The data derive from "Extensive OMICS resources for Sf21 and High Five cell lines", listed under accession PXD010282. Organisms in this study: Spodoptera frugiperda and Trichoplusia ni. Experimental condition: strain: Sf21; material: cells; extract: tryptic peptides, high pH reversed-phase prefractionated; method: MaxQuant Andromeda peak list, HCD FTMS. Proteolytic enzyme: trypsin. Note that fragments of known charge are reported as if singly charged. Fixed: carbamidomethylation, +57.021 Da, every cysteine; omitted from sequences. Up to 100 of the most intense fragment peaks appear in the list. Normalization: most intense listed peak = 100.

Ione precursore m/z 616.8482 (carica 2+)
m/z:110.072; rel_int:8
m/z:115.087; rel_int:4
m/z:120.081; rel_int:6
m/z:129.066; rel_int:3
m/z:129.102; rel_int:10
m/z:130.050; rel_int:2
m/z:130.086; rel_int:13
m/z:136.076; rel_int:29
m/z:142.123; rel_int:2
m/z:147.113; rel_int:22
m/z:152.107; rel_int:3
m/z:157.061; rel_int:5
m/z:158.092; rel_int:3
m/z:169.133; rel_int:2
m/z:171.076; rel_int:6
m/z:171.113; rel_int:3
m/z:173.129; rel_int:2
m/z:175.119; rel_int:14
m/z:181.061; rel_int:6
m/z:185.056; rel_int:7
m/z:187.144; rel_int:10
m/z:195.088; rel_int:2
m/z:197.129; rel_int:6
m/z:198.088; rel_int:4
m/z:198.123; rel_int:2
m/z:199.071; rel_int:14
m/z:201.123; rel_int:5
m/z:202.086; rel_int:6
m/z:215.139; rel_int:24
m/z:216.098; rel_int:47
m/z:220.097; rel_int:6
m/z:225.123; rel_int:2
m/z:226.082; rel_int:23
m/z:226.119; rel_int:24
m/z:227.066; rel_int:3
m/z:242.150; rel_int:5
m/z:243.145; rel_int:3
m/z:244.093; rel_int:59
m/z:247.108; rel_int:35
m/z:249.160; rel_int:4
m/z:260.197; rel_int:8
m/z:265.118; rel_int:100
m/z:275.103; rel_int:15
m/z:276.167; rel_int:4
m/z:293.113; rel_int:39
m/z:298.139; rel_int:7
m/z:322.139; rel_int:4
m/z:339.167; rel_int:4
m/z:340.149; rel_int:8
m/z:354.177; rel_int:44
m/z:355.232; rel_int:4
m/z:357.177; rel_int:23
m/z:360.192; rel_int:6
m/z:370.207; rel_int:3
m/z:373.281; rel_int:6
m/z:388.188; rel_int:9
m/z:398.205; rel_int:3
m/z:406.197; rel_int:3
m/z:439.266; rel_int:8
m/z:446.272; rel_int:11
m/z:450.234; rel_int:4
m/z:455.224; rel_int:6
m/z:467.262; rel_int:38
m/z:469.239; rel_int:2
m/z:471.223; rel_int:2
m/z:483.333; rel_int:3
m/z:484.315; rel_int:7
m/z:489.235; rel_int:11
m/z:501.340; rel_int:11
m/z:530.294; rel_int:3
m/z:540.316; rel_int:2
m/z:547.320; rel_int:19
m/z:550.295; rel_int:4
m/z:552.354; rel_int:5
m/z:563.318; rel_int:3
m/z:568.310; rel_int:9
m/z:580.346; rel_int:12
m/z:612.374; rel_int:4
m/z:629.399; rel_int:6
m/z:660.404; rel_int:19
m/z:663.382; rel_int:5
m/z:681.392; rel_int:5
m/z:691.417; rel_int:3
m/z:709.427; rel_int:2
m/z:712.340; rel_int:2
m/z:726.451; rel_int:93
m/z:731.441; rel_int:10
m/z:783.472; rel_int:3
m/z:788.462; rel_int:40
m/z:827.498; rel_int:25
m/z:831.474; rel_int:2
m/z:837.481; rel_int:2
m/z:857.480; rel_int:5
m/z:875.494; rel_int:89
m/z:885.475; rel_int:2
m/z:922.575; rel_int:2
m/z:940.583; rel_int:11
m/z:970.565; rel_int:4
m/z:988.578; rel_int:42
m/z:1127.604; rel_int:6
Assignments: 147.113 (y1 +K), 260.197 (y2 +I), 373.281 (y3 +L), 501.340 (y4 +Q), 629.399 (y5 +Q), 726.451 (y6 +P), 827.498 (y7 +T), 940.583 (y8 +L), 293.113 (b2 +EY), 406.197 (b3 +L), 129.102 (y1-H2O), 130.086 (y1-NH3), 484.315 (y4-NH3), 612.374 (y5-NH3), 709.427 (y6-NH3), 922.575 (y8-H2O), 275.103 (b2-H2O), 388.188 (b3-H2O), 489.235 (b4-H2O), 265.118 (a2), 354.177 (internal-PQQ), 355.232 (internal-QLI), 370.207 (internal-QQL), 455.224 (internal-TPQQ), 467.262 (internal-PQQL), 580.346 (internal-PQQLI), 136.076 (imm Y)
Best hit: EYLTPQQLIK - 99%
Modifications: none
Precursor error: +0.5 ppm
Explained intensity: 42%
Backbone bonds with an ion: 8 of 9
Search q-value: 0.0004